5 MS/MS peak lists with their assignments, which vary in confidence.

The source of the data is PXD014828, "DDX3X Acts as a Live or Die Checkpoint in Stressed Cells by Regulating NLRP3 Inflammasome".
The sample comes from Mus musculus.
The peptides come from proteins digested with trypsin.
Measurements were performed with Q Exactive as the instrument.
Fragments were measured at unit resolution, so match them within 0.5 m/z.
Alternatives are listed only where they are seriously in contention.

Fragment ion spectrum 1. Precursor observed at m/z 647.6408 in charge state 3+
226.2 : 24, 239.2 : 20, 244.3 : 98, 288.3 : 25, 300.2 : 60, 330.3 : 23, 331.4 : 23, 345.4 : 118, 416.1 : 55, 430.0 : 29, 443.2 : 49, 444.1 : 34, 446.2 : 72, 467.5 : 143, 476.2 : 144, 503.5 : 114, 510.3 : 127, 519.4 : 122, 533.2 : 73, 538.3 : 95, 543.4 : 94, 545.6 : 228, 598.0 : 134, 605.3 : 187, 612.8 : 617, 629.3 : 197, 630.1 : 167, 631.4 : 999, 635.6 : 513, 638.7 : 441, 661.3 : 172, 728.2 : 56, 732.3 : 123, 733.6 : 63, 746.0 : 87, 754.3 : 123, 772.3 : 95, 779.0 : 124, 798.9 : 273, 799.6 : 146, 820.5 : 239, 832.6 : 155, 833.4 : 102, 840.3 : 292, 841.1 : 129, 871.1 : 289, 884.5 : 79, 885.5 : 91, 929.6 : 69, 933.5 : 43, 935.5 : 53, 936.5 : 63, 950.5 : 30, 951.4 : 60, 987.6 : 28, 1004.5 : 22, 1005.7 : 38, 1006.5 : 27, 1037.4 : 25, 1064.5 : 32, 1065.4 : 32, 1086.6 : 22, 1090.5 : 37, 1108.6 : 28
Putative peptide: (+57.02)-SDGVYEEVTATASQTTPK
Confidence in the match: very low, 25%
Other candidates: SD(+57.02)GVYEEVTATASQTTPK - very low, 10%
Positional isomers that this scan does not fully resolve.
Peak labels (first sequence):
ion	m/z
b16-H2O^2+	840.3
b15^2+	798.9
b10-H2O^2+	545.6
b11^2+	605.3
y6	661.3
y16-H2O^2+	832.6
b9-H2O^2+	510.3
y14-H2O^2+	754.3
y7	732.3
b9^2+	519.4
y3	345.4
y10^2+	503.5
y2	244.3
y4	446.2
b8	936.5
b4	416.1
y10	1005.7
b10	1108.6
b9	1037.4
y6^2+	331.4
y11-H2O	1086.6

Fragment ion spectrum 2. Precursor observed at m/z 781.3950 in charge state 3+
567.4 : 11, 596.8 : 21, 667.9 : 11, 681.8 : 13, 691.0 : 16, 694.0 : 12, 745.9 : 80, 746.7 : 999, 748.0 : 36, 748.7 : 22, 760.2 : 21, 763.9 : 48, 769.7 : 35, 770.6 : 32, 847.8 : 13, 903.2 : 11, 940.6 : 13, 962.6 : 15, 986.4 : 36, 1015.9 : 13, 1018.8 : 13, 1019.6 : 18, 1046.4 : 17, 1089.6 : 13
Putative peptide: unknown

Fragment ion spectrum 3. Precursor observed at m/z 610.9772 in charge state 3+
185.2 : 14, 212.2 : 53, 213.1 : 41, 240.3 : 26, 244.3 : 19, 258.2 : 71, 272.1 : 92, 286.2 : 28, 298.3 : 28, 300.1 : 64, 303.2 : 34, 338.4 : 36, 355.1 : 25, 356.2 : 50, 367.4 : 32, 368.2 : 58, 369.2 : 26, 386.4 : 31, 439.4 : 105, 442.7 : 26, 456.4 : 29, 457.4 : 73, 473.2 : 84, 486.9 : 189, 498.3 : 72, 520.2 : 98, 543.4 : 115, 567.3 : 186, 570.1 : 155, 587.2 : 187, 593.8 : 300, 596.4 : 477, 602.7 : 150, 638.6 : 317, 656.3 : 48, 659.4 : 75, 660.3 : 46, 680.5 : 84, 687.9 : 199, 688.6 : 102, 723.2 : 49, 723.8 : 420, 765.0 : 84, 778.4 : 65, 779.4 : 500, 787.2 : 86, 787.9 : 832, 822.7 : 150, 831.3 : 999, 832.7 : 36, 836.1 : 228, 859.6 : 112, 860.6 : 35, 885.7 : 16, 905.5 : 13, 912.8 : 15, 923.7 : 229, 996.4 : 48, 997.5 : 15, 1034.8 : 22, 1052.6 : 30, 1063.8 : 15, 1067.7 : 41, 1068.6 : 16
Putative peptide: (+57.02)-ISQAVHAAHAEINEAGR
Confidence in the match: high, 85%
PTMs: carbamidomethylation on the N-terminus | Chemical formula: C76H123N27O26 | Residues the ladder does not order: A10-E11, I12-E14, A15-R17
Peak labels:
ion	m/z
y16^2+	831.3
y14^2+	723.8
y12^2+	638.6
y13^2+	687.9
b9^2+	486.9
b11^2+	587.2
y11^2+	570.1
y8	859.6
b4-H2O	439.4
y15^2+	787.2
b14^2+	765.0
y6	659.4
b4	457.4
b2	258.2
b3-H2O	368.2
y9	996.4
y10	1067.7
y8 isotope	860.6
y3	303.2
y3-NH3	286.2
b2-H2O	240.3
y10 isotope	1068.6
y9 isotope	997.5

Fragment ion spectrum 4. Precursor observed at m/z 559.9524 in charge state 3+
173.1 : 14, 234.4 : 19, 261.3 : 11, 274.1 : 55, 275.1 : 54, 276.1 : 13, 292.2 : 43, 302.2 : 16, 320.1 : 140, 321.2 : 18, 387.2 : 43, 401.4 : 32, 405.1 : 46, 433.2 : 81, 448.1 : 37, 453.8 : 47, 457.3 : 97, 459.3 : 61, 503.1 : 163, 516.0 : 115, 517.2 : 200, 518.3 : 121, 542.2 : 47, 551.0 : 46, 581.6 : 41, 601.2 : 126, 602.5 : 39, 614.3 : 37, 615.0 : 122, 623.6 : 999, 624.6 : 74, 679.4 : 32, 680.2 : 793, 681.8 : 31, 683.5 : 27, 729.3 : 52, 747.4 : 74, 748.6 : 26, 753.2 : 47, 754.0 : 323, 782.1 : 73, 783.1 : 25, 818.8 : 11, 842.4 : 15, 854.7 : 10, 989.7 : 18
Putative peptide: no reliable match

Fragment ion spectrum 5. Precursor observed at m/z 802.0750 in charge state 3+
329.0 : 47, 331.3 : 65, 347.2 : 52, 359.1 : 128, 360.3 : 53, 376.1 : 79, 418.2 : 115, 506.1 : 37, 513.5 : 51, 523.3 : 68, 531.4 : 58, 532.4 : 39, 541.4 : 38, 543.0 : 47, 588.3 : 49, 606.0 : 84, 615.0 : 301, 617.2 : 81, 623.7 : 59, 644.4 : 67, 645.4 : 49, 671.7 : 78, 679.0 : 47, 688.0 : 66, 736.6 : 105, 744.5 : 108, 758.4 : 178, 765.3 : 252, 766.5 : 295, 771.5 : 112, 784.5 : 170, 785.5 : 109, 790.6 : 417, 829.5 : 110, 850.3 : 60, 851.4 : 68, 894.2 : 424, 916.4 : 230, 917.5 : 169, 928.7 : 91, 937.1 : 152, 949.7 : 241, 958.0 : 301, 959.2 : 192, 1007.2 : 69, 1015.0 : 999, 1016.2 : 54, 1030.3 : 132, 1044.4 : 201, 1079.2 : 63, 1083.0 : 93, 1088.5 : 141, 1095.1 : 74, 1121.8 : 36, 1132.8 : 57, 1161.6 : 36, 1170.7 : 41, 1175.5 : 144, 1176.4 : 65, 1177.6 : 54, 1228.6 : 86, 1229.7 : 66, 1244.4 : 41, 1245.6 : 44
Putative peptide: no reliable match